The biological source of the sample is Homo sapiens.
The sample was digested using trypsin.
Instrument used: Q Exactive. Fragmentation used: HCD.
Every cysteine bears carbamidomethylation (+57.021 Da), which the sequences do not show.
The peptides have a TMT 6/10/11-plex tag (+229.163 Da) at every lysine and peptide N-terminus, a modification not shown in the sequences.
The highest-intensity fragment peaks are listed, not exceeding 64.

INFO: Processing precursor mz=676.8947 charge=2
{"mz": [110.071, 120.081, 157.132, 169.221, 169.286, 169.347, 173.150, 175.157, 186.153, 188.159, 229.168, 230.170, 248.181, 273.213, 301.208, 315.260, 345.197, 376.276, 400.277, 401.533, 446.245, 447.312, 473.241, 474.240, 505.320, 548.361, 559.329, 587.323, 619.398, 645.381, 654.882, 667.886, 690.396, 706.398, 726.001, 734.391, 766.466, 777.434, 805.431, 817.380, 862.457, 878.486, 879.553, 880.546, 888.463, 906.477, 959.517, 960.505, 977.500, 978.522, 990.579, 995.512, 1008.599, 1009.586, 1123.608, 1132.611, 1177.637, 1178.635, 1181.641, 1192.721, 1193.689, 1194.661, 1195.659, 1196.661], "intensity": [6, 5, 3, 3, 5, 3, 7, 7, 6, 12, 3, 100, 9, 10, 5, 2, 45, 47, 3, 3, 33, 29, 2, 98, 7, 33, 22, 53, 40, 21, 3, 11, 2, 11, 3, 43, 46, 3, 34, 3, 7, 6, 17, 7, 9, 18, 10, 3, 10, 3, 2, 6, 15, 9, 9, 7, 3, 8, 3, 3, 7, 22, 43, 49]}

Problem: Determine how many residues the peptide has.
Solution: 8 residues.

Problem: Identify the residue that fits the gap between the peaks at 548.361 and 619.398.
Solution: A gap of 71.037 fits alanine (A), residue mass 71.037.

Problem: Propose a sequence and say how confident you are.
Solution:
  DEIFATAK (99%)

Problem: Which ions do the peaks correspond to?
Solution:
120.081,Imm-F
230.170,tag ion
345.197,b1
376.276,y1
446.245,a2
447.312,y2
474.240,b2
548.361,y3
559.329,a3
587.323,b3
619.398,y4
667.886,p-H2O²⁺
706.398,a4
734.391,b4
766.466,y5
777.434,a5
805.431,b5
878.486,a6
879.553,y6
888.463,b6-H2O
906.477,b6
990.579,y7-H2O
1008.599,y7